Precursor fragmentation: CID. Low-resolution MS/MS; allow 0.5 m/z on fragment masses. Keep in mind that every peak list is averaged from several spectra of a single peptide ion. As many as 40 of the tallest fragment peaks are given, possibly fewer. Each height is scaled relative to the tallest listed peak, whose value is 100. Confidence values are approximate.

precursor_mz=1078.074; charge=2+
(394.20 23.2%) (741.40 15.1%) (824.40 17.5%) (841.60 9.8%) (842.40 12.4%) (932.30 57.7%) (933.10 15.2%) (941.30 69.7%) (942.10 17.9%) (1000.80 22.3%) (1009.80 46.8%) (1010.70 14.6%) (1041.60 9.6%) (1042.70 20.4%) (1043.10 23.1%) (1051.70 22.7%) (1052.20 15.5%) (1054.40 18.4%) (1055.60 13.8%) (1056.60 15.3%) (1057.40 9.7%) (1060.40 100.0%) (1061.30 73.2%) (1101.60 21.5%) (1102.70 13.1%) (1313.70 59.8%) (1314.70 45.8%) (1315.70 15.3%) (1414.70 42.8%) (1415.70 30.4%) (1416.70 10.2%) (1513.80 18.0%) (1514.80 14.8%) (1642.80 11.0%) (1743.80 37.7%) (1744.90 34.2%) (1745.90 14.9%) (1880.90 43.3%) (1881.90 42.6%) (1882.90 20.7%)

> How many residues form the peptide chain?
19 residues.

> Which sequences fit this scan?
1) HHHTEVTPDFIAVVQAVVR 99%

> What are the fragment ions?
394.20 → b3-H2O
741.40 → b6
824.40 → y8-NH3 or b7-H2O
841.60 → y8
842.40 → b7
941.30 → y17++ or b17++
1009.80 → y18++
1054.40 → b9
1055.60 → b9 13C
1101.60 → y10
1102.70 → y10 13C
1313.70 → y12
1314.70 → y12 13C
1414.70 → y13
1415.70 → y13 13C
1513.80 → y14
1514.80 → y14 13C
1642.80 → y15
1743.80 → y16
1744.90 → y16 13C
1880.90 → y17